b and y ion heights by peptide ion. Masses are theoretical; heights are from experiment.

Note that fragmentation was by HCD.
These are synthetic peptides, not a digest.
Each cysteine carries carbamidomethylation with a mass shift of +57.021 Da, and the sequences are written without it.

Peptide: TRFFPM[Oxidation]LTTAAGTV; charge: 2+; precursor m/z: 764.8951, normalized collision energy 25
1) 219.134: 522 (y2)
2) 276.155: 182 (y3)
3) 347.193: 148 (y4)
4) 519.277: 148 (y6)
5) 552.293: 738 (b4)
6) 591.802: 534 (b10++)
7) 627.321: 681 (b11++)
8) 649.346: 885 (b5)
9) 655.832: 511 (b12++)
10) 706.356: 999 (b13++)
11) 733.409: 170 (y8)
12) 909.465: 272 (b7)
13) 977.497: 272 (y10)
14) 1010.513: 307 (b8)
15) 1111.560: 363 (b9)
16) 1182.598: 772 (b10)
17) 1253.635: 590 (b11)
18) 1310.656: 465 (b12)

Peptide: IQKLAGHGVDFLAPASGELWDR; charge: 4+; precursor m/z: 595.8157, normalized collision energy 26
1) 175.119: 61 (y1)
2) 242.150: 97 (b2)
3) 290.146: 49 (y2)
4) 295.158: 85 (y4++)
5) 370.245: 49 (b3)
6) 431.706: 24 (y7++)
7) 450.922: 24 (b13+++)
8) 476.225: 268 (y3)
9) 483.273: 37 (b14+++)
10) 510.285: 49 (b10++)
11) 515.751: 792 (y9++)
12) 551.270: 24 (y10++)
13) 583.819: 341 (b11++)
14) 589.309: 219 (y4)
15) 640.362: 475 (b12++)
16) 675.880: 999 (b13++)
17) 718.352: 110 (y5)
18) 724.406: 37 (b14++)
19) 759.925: 171 (b15++)
20) 775.373: 171 (y6)
21) 803.441: 61 (b16++)
22) 831.952: 37 (b17++)
23) 862.405: 329 (y7)
24) 896.473: 122 (b18++)
25) 933.442: 122 (y8)
26) 1019.563: 37 (b10)
27) 1030.495: 183 (y9)
28) 1350.753: 49 (b13)

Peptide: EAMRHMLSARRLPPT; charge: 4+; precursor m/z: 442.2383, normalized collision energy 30
1) 120.066: 50 (y1)
2) 201.087: 20 (b2)
3) 217.118: 130 (y2)
4) 313.147: 30 (b5++)
5) 314.171: 340 (y3)
6) 381.222: 20 (y10+++)
7) 405.751: 20 (y7++)
8) 426.908: 160 (y11+++)
9) 435.210: 20 (b7++)
10) 447.233: 40 (b11+++)
11) 449.267: 360 (y8++)
12) 478.942: 180 (y12+++)
13) 484.927: 50 (b12+++)
14) 488.229: 40 (b4)
15) 505.809: 999 (y9++)
16) 517.278: 110 (b13+++)
17) 522.622: 579 (y13+++)
18) 546.301: 709 (y14+++)
19) 549.629: 50 (b14+++)
20) 571.329: 799 (y10++)
21) 625.287: 70 (b5)
22) 639.859: 150 (y11++)

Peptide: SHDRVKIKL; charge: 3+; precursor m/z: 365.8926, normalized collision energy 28
1) 132.102: 564 (y1)
2) 225.098: 807 (b2)
3) 248.617: 141 (b4++)
4) 260.197: 282 (y2)
5) 298.151: 38 (b5++)
6) 340.125: 141 (b3)
7) 362.198: 487 (b6++)
8) 373.281: 38 (y3)
9) 378.776: 179 (y6++)
10) 418.741: 372 (b7++)
11) 436.290: 999 (y7++)
12) 482.788: 576 (b8++)
13) 496.226: 103 (b4)
14) 501.376: 51 (y4)
15) 504.819: 397 (y8++)
16) 595.295: 38 (b5)
17) 723.390: 576 (b6)
18) 836.474: 384 (b7)

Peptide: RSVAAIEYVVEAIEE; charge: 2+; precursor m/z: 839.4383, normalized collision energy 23
1) 148.060: 10 (y1)
2) 277.103: 140 (y2)
3) 390.187: 90 (y3)
4) 414.246: 20 (b4)
5) 445.740: 10 (b8++)
6) 461.224: 50 (y4)
7) 485.283: 20 (b5)
8) 495.274: 100 (b9++)
9) 544.809: 180 (b10++)
10) 590.267: 80 (y5)
11) 598.367: 60 (b6)
12) 609.330: 569 (b11++)
13) 644.848: 999 (b12++)
14) 689.335: 50 (y6)
15) 701.390: 340 (b13++)
16) 727.410: 50 (b7)
17) 765.912: 130 (b14++)
18) 788.404: 20 (y7)
19) 890.473: 60 (b8)
20) 989.541: 150 (b9)
21) 1088.610: 140 (b10)
22) 1217.652: 90 (b11)
23) 1288.690: 170 (b12)
24) 1401.774: 140 (b13)

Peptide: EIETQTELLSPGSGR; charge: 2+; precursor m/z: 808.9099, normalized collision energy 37
1) 175.119: 100 (y1)
2) 232.140: 60 (y2)
3) 243.134: 260 (b2)
4) 319.172: 30 (y3)
5) 372.177: 100 (b3)
6) 376.194: 80 (y4)
7) 473.247: 999 (y5)
8) 560.279: 919 (y6)
9) 601.283: 20 (b5)
10) 673.363: 490 (y7)
11) 702.330: 30 (b6)
12) 786.447: 420 (y8)
13) 915.489: 300 (y9)
14) 1016.537: 480 (y10)
15) 1144.596: 140 (y11)
16) 1245.643: 170 (y12)
17) 1374.686: 90 (y13)

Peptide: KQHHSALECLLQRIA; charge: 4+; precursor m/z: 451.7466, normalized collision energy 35
1) 203.139: 30 (y2)
2) 257.161: 20 (b2)
3) 300.695: 40 (y5++)
4) 309.659: 20 (b5++)
5) 345.178: 100 (b6++)
6) 359.240: 120 (y3)
7) 394.220: 40 (b3)
8) 401.720: 280 (b7++)
9) 466.241: 509 (b8++)
10) 487.299: 999 (y4)
11) 531.279: 40 (b4)
12) 534.616: 10 (b13+++)
13) 546.256: 509 (b9++)
14) 600.383: 500 (y5)
15) 602.798: 90 (b10++)
16) 618.311: 20 (b5)
17) 689.348: 40 (b6)
18) 802.432: 30 (b7)
19) 931.474: 40 (b8)
20) 1091.505: 10 (b9)

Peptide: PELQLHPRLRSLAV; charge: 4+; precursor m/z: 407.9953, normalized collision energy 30
1) 118.086: 190 (y1)
2) 189.123: 50 (y2)
3) 227.103: 240 (b2)
4) 340.187: 110 (b3)
5) 350.217: 20 (y9+++)
6) 359.698: 30 (b6++)
7) 407.767: 100 (y7++)
8) 414.247: 30 (b10+++)
9) 443.258: 50 (b11+++)
10) 456.293: 999 (y8++)
11) 468.245: 120 (b4)
12) 480.953: 100 (b12+++)
13) 504.632: 190 (b13+++)
14) 511.307: 30 (y13+++)
15) 524.822: 440 (y9++)
16) 545.341: 20 (y5)
17) 581.364: 460 (y10++)
18) 645.394: 500 (y11++)
19) 658.425: 70 (y6)
20) 701.936: 60 (y12++)

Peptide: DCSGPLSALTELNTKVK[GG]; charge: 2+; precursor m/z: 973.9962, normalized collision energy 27
1) 261.156: 579 (y1)
2) 276.065: 190 (b2)
3) 360.224: 440 (y2)
4) 363.097: 40 (b3)
5) 420.118: 60 (b4)
6) 488.319: 290 (y3)
7) 517.171: 70 (b5)
8) 589.367: 280 (y4)
9) 630.255: 200 (b6)
10) 703.410: 549 (y5)
11) 717.287: 260 (b7)
12) 764.441: 519 (y13++)
13) 788.324: 190 (b8)
14) 792.951: 310 (y14++)
15) 816.494: 480 (y6)
16) 836.467: 220 (y15++)
17) 901.408: 230 (b9)
18) 916.483: 160 (y16++)
19) 945.536: 470 (y7)
20) 1002.456: 90 (b10)
21) 1046.584: 999 (y8)
22) 1131.499: 100 (b11)
23) 1159.668: 769 (y9)
24) 1230.705: 809 (y10)
25) 1244.583: 80 (b12)
26) 1317.737: 779 (y11)
27) 1358.626: 60 (b13)
28) 1430.821: 90 (y12)
29) 1459.673: 50 (b14)
30) 1527.874: 210 (y13)
31) 1584.896: 110 (y14)
32) 1671.928: 80 (y15)
33) 1686.837: 150 (b16)

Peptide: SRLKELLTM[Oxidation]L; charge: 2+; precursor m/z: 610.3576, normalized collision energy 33
1) 132.102: 61 (y1)
2) 244.140: 91 (b2)
3) 279.137: 565 (y2)
4) 307.685: 20 (b5++)
5) 357.224: 50 (b3)
6) 364.227: 61 (b6++)
7) 380.185: 373 (y3)
8) 420.769: 101 (b7++)
9) 471.293: 131 (b8++)
10) 485.319: 182 (b4)
11) 493.269: 50 (y4)
12) 544.810: 262 (b9++)
13) 606.353: 20 (y5)
14) 614.362: 394 (b5)
15) 727.446: 515 (b6)
16) 840.530: 999 (b7)
17) 941.578: 363 (b8)
18) 1088.613: 30 (b9)

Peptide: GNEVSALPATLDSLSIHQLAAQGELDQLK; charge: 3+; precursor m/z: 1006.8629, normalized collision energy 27
1) 172.072: 119 (b2)
2) 301.114: 285 (b3)
3) 388.255: 71 (y3)
4) 400.183: 119 (b4)
5) 558.252: 71 (b6)
6) 671.336: 143 (b7)
7) 802.430: 24 (y7)
8) 1001.526: 214 (y9)
9) 1072.563: 48 (y10)
10) 1174.626: 999 (y22++)
11) 1185.647: 24 (y11)
12) 1231.168: 119 (y23++)
13) 1266.687: 71 (y24++)
14) 1310.203: 166 (y25++)
15) 1313.706: 24 (y12)
16) 1450.765: 95 (y13)